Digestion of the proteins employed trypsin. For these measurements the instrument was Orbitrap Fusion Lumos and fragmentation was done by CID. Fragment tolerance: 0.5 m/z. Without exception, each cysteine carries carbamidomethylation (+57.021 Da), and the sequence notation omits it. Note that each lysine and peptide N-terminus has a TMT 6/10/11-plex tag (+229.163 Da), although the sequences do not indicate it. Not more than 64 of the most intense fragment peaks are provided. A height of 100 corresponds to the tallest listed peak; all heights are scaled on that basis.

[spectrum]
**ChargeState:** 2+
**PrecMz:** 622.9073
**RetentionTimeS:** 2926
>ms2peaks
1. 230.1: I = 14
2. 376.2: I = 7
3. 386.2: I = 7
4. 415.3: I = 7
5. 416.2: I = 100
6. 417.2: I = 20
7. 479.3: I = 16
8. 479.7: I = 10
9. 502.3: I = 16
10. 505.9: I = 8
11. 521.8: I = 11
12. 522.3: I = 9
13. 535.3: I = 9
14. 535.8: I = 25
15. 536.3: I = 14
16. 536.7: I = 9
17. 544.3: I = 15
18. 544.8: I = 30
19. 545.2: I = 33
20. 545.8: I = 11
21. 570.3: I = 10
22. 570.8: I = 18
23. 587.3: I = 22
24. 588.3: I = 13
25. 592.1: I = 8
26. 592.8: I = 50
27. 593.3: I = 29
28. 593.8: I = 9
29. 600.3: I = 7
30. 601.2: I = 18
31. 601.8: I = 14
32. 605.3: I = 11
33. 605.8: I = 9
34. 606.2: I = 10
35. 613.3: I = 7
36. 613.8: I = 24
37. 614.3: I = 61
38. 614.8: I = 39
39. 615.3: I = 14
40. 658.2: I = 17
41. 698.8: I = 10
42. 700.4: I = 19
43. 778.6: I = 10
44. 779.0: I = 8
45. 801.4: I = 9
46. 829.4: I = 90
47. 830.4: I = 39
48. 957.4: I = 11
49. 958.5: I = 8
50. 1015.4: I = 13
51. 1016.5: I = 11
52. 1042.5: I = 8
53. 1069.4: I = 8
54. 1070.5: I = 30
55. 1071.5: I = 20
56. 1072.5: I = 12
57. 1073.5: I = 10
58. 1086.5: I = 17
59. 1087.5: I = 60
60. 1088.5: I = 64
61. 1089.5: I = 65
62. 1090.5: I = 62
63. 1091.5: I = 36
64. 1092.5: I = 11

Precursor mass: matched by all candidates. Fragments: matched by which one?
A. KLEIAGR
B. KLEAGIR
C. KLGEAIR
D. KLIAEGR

KLEAGIR (B). b and y ions matched to peaks: 8 for A, 10 for B, 8 for C and 6 for D.

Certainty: 0.98
Peaks accounted for:
ion	m/z
y4	416.2
y4 isotope	417.2
b6 2+	535.8
y5	545.2
b1	587.3
precursor-H2O 2+	613.8
precursor-NH3 2+	614.8
y6	658.2
b2	700.4
a3	801.4
b3	829.4
b3 isotope	830.4
b5	957.4
b5 isotope	958.5
b6	1070.5
b6 isotope	1071.5